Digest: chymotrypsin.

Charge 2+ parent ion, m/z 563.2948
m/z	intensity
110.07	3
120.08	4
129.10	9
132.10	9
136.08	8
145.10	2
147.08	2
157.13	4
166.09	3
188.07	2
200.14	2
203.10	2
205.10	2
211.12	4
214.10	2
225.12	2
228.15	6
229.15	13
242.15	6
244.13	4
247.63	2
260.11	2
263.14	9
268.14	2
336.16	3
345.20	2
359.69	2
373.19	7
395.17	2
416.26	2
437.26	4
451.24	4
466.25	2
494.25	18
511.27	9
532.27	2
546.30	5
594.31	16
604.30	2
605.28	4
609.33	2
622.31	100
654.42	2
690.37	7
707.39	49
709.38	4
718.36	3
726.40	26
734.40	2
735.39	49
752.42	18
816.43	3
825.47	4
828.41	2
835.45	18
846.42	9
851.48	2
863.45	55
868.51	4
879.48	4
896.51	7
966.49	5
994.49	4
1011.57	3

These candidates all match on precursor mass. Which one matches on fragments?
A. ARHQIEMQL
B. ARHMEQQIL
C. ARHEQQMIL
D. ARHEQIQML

D
Looking at matched b and y ions, we get 4 for A, 3 for B, 6 for C and 9 for D.

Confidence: confident, 99%
Fragment assignments: 622.31 b5, 863.45 b7, 735.39 b6, 707.39 a6, 835.45 a7, 494.25 b4, 594.31 a5, 846.42 b7-17, 263.14 y2, 132.10 y1, 373.19 y3-18, 242.15 internal QI, 228.15 b2, 966.49 a8, 605.28 b5-17, 211.12 b2-17, 994.49 b8, 718.36 b6-17, 110.07 imm H, 247.63 b4^2, 466.25 a4, 260.11 internal QM, 604.30 b5-18, 395.17 internal HEQ, 359.69 b6-17^2